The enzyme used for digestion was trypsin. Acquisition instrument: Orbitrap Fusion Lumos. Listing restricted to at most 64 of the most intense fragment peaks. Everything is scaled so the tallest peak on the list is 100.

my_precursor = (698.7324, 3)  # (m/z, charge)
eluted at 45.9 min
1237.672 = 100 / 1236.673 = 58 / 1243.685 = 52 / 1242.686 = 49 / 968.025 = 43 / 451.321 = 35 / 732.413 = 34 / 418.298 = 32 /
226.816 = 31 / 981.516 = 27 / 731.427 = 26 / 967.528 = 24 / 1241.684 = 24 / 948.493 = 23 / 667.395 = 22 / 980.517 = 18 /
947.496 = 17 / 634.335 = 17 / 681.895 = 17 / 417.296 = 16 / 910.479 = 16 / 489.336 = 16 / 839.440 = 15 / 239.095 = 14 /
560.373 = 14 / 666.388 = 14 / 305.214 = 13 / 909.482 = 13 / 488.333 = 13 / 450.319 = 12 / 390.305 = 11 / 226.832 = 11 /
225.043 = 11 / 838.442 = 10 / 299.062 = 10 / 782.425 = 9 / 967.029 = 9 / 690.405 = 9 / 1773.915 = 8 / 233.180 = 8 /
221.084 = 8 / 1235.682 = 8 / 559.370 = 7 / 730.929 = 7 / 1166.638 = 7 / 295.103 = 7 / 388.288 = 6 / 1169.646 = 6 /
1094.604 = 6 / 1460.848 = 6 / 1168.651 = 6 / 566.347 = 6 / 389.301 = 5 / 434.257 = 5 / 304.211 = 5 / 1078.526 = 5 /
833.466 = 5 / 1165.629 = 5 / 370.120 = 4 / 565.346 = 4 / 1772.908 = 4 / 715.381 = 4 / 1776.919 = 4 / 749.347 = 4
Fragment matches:
634.335,b3
681.895,b7^2+
305.214,cleaved tag
730.929,y10^2+
1460.848,y10
434.257,b1
715.381,y6-NH3
Leading candidate: [+304.2071]-EAEPQAK[+304.2071]PPTVYR
Confidence: 90%
Modified residues: a TMTpro tag on the N-terminus and a TMTpro tag on K7; Matched intensity: 7%; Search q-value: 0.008; Neutral mass: 2093.175 Da; Order not fixed by the main ion series: A2-E3, P4-K7, P8-R13